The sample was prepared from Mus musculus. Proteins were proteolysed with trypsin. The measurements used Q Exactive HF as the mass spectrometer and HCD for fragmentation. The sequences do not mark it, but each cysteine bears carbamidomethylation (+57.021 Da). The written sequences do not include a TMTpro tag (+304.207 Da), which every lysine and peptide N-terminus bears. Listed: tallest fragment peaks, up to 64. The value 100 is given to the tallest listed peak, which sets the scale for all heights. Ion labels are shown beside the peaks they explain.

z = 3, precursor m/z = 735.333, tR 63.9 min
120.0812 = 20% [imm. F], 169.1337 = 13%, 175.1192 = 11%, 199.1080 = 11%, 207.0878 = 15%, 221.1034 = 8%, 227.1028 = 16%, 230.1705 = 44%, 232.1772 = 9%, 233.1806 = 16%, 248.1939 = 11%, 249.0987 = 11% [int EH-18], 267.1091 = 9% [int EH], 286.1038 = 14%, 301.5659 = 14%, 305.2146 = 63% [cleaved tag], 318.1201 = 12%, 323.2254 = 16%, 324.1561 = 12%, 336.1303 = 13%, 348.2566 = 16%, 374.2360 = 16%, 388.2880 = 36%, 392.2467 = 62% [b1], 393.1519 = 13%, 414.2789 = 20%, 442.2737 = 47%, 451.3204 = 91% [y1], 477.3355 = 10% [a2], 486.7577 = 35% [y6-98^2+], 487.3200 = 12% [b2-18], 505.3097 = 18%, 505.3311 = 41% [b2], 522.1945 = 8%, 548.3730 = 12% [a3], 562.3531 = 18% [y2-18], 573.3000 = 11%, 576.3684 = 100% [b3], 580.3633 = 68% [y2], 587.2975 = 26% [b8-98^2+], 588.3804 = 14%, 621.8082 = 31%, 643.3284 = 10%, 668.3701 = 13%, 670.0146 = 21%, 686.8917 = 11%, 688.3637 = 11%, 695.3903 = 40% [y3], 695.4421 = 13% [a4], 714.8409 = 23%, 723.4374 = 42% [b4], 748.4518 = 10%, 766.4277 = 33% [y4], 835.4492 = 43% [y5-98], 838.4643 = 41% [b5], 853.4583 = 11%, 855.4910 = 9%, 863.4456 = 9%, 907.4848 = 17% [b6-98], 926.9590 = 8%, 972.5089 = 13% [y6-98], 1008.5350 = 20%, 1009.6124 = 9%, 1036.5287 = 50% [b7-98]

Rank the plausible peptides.
SLAFDS[+79.9663]EHS[+79.9663]ADEK
Chance of being right: 0.99

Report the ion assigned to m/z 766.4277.
For m/z 766.4277, the assignment is y4: the last 4 residues (ADEK), charge 1+.